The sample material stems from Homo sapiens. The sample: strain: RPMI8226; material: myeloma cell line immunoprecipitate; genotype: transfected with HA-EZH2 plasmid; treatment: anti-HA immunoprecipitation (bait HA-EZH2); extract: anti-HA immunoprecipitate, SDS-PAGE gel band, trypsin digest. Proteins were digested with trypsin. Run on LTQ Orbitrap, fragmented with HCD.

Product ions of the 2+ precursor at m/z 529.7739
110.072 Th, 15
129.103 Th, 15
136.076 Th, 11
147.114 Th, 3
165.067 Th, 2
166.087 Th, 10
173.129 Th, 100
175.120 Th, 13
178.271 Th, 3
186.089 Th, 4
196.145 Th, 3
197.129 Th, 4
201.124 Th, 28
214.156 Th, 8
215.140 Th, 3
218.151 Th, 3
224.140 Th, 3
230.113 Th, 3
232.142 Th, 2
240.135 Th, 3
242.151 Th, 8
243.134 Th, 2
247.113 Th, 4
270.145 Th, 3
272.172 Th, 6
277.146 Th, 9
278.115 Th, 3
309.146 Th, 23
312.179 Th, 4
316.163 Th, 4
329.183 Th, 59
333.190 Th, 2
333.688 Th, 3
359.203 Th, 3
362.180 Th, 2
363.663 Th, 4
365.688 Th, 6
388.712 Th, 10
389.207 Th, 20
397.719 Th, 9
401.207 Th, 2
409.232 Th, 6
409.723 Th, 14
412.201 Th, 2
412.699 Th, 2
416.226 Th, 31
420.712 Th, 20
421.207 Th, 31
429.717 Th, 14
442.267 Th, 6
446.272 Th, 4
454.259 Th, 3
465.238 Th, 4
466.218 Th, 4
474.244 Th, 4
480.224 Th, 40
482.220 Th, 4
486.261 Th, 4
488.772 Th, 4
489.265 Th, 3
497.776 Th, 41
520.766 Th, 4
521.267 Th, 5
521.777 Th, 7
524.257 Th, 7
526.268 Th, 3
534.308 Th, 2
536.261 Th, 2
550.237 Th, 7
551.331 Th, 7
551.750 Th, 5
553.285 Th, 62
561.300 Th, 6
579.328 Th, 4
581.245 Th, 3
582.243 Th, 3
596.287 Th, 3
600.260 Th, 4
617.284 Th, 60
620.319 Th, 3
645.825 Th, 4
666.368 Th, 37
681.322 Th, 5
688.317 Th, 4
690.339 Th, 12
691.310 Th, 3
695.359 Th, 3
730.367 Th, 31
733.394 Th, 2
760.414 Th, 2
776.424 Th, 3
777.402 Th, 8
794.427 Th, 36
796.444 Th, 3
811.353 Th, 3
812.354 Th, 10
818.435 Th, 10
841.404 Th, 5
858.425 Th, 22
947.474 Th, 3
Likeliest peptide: SIQIHGTM[Oxidation]R
ID confidence: near certain
Other candidates: none
Mods: oxidation on M8
Formula: C43H75N15O14S
Bonds covered: 6 of 8
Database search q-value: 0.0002
Protein match: Extended synaptotagmin-2 (ESYT2, A0FGR8)
Residues: 293-301
Protein's organism: Homo sapiens
Neutral mass: 1057.533 Da
Annotation: {"y1": 175.120, "y4": 480.224, "y5": 617.284, "y5²⁺": 309.146, "y6": 730.367, "y6²⁺": 365.688, "y7": 858.425, "y7²⁺": 429.717, "y8²⁺": 486.261, "b2": 201.124, "b3": 329.183, "b4": 442.267, "b5": 579.328, "y3-CH4SO": 359.203, "y4-CH4SO": 416.226, "y5-CH4SO": 553.285, "y5-NH3": 600.260, "y5-CH4SO²⁺": 277.146, "y6-CH4SO": 666.368, "y6-CH4SO²⁺": 333.688, "y7-CH4SO": 794.427, "y7-NH3": 841.404, "y7-CH4SO²⁺": 397.719, "y7-H2O²⁺": 420.712, "y7-NH3²⁺": 421.207, "y8-CH4SO²⁺": 454.259, "a2": 173.129, "a5": 551.331, "prec-CH4SO²⁺": 497.776, "prec-H2O²⁺": 520.766, "prec-NH3²⁺": 521.267, "int. IQ-CO": 214.156, "int. IQ": 242.151, "immonium H": 110.072}